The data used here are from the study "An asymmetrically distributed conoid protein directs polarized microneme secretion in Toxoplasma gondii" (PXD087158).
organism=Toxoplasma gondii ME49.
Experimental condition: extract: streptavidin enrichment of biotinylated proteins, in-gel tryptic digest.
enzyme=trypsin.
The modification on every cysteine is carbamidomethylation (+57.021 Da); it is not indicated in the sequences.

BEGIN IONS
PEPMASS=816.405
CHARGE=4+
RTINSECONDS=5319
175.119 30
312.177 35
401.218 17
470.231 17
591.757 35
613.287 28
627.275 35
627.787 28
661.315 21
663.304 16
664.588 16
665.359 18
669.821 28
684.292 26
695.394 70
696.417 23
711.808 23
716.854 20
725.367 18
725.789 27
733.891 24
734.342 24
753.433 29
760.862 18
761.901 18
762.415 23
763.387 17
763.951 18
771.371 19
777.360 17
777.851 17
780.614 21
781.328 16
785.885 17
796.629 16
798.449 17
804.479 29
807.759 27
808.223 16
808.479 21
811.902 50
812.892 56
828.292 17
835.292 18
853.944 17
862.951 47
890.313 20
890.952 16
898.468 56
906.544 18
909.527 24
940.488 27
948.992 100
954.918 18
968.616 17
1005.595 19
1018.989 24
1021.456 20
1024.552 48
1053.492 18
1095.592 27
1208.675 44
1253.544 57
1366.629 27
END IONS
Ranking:
1) FGSDLRFDEDALTATTNAELADTLGNLVHR [90%]
Molecular formula: C140H220N40O50; Calculated mass: 3261.5902 Da; Cleavages seen: 14 of 29; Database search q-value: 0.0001; From protein: methionine--tRNA ligase (TGME49_289300, S8G878); Position in protein: 602-631; Measured neutral mass: 3261.591 Da; Order not fixed by the main ion series: F1-D10, N17-E19, G25-V28
Matched peaks: 175.119 = y1, 312.177 = y2, 591.757 = b10^2, 627.275 = b11^2, 695.394 = y6, 734.342 = b13^2, 760.862 = b14-H2O^2, 761.901 = y14^2, 808.479 = y7, 811.902 = prec-H2O^4, 853.944 = y16-H2O^2, 862.951 = y16^2, 898.468 = y17^2, 909.527 = y8, 940.488 = y18-NH3^2, 948.992 = y18^2, 1024.552 = y9, 1095.592 = y10, 1208.675 = y11, 1253.544 = b11, 1366.629 = b12